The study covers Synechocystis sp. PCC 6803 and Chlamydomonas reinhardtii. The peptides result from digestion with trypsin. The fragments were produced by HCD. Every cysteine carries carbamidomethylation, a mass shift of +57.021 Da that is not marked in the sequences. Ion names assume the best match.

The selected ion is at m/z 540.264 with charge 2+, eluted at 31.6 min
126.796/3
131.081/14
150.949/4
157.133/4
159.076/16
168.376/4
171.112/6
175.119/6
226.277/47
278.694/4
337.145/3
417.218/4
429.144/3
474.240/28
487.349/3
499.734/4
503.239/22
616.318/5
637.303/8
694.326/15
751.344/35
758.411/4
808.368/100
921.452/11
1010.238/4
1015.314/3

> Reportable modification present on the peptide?
No, none.

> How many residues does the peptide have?
Length: 13 residues.

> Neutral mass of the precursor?
1078.513 Da, which is the difference m/z − 1.00728 multiplied by 2.

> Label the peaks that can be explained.
175.119: y1+ +R
417.218: y5+
474.240: y6+ +G
637.303: y7+ +Y
694.326: y8+ +G
751.344: y9+ +G
808.368: y10+ +G
921.452: y11+ +L
159.076: b2+ +SA
131.081: a2+
171.112: internal LG

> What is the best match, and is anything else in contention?
SALGGGYGGGGAR, confident

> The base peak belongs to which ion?
The ion y10+ accounts for m/z 808.368: the last 10 residues (GGGYGGGGAR), charge 1+.

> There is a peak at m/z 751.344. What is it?
The peak at m/z 751.344 belongs to y9+, i.e. the last 9 residues (GGYGGGGAR), charge 1+.

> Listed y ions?
y1, y5, y6, y7, y8, y9, y10 and y11.

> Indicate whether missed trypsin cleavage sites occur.
Missed cleavages: none.